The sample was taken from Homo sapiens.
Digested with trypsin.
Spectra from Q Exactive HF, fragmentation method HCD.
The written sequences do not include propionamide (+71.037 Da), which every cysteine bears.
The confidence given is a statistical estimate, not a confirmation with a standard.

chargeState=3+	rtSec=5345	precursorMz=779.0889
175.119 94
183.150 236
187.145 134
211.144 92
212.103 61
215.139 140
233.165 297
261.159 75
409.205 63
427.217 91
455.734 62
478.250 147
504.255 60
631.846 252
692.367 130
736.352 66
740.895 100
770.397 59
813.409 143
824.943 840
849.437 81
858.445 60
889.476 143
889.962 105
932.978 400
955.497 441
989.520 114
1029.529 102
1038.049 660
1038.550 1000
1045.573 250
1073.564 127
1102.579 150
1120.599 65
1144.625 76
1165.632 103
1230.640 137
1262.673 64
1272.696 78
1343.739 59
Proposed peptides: no confident match